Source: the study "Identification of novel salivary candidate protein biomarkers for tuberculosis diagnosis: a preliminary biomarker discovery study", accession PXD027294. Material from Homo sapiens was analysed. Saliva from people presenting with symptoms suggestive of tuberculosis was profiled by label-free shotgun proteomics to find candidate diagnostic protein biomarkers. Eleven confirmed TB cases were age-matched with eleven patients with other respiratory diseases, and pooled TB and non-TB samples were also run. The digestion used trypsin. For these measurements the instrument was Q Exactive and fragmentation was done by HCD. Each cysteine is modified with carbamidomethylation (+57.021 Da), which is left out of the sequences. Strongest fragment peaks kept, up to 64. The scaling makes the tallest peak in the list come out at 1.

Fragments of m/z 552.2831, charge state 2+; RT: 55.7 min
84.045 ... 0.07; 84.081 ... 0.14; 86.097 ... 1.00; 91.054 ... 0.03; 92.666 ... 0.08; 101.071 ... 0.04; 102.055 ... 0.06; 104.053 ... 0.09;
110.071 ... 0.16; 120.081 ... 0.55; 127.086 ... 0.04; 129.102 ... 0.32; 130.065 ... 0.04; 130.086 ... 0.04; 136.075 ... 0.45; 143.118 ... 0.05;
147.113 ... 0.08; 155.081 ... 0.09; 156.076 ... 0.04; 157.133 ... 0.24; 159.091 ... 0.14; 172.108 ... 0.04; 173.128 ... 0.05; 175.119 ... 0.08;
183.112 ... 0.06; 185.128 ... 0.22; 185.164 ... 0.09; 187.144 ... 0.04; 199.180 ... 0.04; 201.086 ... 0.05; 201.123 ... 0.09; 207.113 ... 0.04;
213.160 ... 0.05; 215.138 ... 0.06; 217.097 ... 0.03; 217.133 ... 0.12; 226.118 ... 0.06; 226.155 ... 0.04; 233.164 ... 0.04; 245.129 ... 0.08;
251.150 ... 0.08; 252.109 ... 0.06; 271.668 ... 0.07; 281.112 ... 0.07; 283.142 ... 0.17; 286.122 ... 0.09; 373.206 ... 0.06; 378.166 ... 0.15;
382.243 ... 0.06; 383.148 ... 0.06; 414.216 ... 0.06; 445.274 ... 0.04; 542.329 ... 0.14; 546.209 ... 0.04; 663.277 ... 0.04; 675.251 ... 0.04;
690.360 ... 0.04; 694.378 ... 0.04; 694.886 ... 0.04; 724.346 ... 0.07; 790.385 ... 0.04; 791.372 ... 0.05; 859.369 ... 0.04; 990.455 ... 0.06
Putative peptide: IAEYMNHLI
Probability: 60%
Interpreted peaks: y3 = 382.243 | y6 = 790.385 | y8 = 990.455 | b2 = 185.128 | b7 = 859.369 | a2 = 157.133 | int MNH = 383.148 | int YMNH = 546.209 | immonium E-H2O = 84.045 | immonium L/I = 86.097 | immonium E = 102.055 | immonium M = 104.053 | immonium H = 110.071 | immonium Y = 136.075